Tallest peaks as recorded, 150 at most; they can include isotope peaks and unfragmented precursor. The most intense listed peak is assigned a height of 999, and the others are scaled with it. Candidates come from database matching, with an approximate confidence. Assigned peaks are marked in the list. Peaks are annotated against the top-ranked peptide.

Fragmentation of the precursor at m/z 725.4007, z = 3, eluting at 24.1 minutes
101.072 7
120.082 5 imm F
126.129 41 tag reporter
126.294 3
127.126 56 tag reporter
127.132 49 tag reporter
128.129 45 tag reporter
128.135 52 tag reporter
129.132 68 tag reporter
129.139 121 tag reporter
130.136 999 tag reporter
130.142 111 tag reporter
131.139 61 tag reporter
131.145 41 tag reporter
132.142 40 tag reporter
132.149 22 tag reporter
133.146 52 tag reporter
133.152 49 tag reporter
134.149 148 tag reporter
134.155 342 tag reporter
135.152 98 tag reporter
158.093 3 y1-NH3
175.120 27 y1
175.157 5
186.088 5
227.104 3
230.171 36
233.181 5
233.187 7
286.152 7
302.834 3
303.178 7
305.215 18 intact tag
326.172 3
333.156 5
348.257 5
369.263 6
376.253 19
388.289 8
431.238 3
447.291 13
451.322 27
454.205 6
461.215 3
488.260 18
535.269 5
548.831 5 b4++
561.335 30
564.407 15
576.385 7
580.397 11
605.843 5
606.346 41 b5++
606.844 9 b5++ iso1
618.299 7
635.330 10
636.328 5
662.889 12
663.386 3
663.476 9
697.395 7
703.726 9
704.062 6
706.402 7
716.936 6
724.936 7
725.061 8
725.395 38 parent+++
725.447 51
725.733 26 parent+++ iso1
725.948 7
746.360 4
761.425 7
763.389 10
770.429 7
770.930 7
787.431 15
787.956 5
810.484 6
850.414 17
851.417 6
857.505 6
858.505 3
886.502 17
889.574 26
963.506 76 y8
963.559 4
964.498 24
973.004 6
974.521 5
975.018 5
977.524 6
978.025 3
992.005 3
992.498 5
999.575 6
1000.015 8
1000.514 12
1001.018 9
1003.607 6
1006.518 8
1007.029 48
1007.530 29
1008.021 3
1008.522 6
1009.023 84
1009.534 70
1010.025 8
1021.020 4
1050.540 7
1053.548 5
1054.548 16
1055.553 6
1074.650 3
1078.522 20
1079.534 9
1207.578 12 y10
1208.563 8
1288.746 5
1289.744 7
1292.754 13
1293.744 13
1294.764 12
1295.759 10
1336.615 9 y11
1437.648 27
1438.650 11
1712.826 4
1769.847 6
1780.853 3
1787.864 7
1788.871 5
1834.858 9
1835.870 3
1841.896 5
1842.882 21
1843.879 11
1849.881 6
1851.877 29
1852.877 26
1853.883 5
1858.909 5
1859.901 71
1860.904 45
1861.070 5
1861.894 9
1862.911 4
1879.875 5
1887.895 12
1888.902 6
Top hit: (+304.21)-TK(+304.21)EEDGREAVEFR (prob. 90%)
Mods: a TMTpro tag on the N-terminus and a TMTpro tag on K2
Molecular formula: C81[13C]14H154N22[15N]4O31
Monoisotopic mass: 2173.1624 Da
Protein's organism: Mus musculus
Order taken from the database: T1-K2, G6-F12

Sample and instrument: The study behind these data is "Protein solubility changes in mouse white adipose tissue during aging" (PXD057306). The sample was taken from Mus musculus. Sample details: run type: fraction series; material: white adipose tissue; fraction: basic pH reverse phase fraction 26. Peptides were generated by digestion with trypsin. For these measurements the instrument was Q Exactive HF and fragmentation was done by HCD.